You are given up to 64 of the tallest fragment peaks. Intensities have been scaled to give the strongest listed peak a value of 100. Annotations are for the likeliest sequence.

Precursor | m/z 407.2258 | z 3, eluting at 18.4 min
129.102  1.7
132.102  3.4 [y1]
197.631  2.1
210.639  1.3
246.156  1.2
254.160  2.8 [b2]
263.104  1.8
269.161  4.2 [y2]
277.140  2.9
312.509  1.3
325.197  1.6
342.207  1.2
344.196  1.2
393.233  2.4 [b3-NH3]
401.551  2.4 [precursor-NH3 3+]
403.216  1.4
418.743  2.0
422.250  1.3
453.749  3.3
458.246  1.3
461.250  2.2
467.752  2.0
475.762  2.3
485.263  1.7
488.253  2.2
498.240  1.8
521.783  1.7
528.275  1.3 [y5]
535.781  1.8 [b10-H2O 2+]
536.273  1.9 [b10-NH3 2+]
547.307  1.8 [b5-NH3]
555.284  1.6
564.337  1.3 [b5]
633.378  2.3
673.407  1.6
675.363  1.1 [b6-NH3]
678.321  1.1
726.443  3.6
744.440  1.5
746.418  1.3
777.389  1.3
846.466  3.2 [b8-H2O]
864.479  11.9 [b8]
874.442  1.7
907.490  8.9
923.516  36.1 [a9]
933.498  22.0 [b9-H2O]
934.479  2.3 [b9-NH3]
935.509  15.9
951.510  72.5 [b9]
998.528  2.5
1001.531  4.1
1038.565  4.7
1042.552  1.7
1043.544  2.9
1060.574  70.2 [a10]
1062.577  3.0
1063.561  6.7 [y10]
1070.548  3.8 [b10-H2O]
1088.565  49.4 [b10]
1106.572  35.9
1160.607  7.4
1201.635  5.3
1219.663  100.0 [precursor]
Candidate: RPRPGQATSHI [confident]
PTMs: none
Chemical formula: C51H86N20O15
Matched intensity: 73%
Bond coverage: 7 of 10
Protein match: Elongator complex protein 5 (ELP5, Q8TE02)
Position in protein: 269-279
Taxon: Homo sapiens
Precursor neutral mass: 1218.656 Da
Order taken from the database: R3-G5, A7-T8

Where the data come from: Sample source (organism): Homo sapiens. Recorded for this sample: strain: C1R.B*07:02; material: B-lymphoblastoid cells; genotype: transfected with HLA-B*07:02; treatment: uninfected; extract: HLA class I peptides immunopurified with W6/32 antibody; fraction: pool 7. Digestion enzyme: none used. Instrument used: Q Exactive.